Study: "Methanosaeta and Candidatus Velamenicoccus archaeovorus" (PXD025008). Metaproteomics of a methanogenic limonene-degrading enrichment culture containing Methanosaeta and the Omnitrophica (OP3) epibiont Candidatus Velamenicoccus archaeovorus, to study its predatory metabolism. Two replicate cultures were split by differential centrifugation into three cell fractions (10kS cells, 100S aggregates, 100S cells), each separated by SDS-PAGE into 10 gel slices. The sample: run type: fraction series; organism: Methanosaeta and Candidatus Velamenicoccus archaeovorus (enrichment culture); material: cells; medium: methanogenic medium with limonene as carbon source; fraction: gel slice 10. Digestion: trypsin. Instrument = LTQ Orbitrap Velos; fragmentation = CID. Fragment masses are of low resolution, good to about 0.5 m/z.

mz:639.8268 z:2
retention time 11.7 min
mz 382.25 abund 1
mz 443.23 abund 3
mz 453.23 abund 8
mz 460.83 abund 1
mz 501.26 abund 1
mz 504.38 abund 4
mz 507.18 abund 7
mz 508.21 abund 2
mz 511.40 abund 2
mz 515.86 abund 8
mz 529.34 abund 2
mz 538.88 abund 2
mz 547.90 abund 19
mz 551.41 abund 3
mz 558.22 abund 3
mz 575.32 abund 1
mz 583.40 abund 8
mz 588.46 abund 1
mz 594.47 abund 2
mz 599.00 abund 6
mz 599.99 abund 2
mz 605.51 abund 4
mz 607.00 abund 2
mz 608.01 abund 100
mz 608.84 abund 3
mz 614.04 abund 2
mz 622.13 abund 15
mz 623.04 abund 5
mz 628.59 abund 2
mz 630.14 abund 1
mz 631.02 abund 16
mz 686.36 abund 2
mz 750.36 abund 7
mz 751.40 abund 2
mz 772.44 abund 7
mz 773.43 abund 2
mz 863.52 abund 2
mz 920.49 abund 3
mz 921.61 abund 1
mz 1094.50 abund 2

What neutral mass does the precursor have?
Taking the proton mass 1.00728 off the m/z and then multiplying by 2 gives 1277.639 Da.

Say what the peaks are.
y4+ 507.18 | y5+ +D 622.13 | y6+ +K 750.36 | y7+ +L 863.52 | y8+ +G 920.49 | y9++ +S 504.38 | y10+ +S 1094.50 | y10++ 547.90 | y11++ +A 583.40 | b6+ 529.34 | b8+ +KD 772.44 | p-H2O++ 631.02 | y4+ M+1 508.21 | y5+ M+1 623.04 | y6+ M+1 751.40 | b8+ M+1 773.43 | y8+ M+1 921.61

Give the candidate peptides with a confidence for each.
IASSGLKDQM[+15.9949]GR
Assignment confidence: 99%

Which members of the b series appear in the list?
b6 and b8.

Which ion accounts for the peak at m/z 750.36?
The ion y6+ gives the peak at m/z 750.36; it corresponds to the last 6 residues (KDQMGR), charge 1+.

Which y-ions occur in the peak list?
y4, y5, y6, y7, y8, y9, y10 and y11.

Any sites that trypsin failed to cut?
The sequence shows 1: after K7.